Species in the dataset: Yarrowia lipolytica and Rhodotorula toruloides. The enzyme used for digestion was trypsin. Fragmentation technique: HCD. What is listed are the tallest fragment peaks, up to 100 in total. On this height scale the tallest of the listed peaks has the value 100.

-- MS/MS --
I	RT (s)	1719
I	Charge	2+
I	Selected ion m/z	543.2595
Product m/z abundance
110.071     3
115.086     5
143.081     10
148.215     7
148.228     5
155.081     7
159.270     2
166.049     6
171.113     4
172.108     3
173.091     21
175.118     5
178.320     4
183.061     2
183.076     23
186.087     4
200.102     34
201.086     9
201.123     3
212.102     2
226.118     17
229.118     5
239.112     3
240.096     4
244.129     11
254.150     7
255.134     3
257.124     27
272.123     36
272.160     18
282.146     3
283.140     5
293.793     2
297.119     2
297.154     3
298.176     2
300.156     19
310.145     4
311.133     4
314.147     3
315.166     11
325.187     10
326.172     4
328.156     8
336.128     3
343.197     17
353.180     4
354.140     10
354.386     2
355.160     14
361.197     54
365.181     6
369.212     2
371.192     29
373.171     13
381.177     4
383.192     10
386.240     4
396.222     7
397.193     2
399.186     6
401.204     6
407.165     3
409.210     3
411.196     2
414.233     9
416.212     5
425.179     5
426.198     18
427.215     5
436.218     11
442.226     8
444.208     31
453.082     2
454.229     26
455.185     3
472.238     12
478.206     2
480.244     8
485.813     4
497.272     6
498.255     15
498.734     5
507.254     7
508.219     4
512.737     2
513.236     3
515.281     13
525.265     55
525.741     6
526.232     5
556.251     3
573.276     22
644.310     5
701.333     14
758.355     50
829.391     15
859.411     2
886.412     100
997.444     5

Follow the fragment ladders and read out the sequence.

The precursor's neutral mass is 1084.504 Da, given m/z 543.2595 and charge 2+.

From the C-terminus, the y series, with water plus one proton (19.018) as its origin:
y1 175.118: +156.100 = R
y2 361.197: +186.079 = W
y4 573.276: +212.079 = tentatively D + P, order unknown
y5 644.310: +71.034 = A
y6 701.333: +57.023 = G
y7 758.355: +57.022 = G
y8 829.391: +71.036 = A
y9 886.412: +57.021 = G
Gap between the last y ion and the whole peptide (MH+): 199.10 = tentatively A + Q, order unknown

b series read N-terminus first; origin at a proton (1.007):
b2 200.102: +199.095 = tentatively A + Q, order unknown
b3 257.124: +57.022 = G
b4 328.156: +71.032 = A
b 513.236: +185.080 = tentatively A + N, or G + Q, order unknown

That gives <199.095>GAGGA<212.079>WR; these steps do not settle the rest.

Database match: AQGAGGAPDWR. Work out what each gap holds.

199.095 Da is AQ, whose residues add up to 199.096.
212.079 Da is PD, whose residues add up to 212.080.
The peptide's calculated mass is 1084.505 Da.

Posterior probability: 99%
Matched peaks: 172.108 (a2), 175.118 (y1), 183.076 (b2-NH3), 186.087 (int(GAG)), 200.102 (b2), 226.118 (int(GAP)), 239.112 (b3-H2O), 240.096 (b3-NH3), 257.124 (b3), 283.140 (int(GGAP)), 311.133 (b4-NH3), 314.147 (y5-NH3++), 328.156 (b4), 361.197 (y2), 425.179 (b6-NH3), 498.734 (y10-H2O++), 513.236 (b7), 556.251 (y4-NH3), 573.276 (y4), 644.310 (y5), 701.333 (y6), 758.355 (y7), 829.391 (y8), 886.412 (y9), 997.444 (y10-NH3)